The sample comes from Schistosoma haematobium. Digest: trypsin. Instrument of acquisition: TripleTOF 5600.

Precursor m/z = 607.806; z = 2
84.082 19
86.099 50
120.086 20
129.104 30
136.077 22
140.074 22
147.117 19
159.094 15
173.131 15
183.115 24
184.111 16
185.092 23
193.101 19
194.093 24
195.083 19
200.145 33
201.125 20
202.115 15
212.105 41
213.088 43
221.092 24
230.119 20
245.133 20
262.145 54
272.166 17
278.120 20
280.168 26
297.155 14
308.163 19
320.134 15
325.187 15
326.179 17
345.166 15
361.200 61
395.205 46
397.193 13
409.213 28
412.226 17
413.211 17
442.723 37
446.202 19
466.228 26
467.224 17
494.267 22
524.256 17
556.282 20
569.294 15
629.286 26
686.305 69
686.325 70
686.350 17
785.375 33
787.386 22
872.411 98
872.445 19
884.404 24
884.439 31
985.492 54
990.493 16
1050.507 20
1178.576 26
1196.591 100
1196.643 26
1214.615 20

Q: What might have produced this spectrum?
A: QTISVGYGFDK, 0.99

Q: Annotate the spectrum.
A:
872.411: y8+
686.305: y6+
985.492: y9+
86.099: immonium L/I
213.088: b2-NH3+
212.105: b2-H2O+
785.375: y7+
409.213: y3+
466.228: y4+
629.286: y5+
136.077: immonium Y
1050.507: b10-H2O+
412.226: b4-H2O+
413.211: b4-NH3+
325.187: b3-H2O+
569.294: b6-NH3+
202.115: a2+

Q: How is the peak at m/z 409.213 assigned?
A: m/z 409.213 is labelled y3+, which refers to the last 3 residues (FDK), charge 1+.

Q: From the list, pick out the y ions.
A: y3, y4, y5, y6, y7, y8 and y9.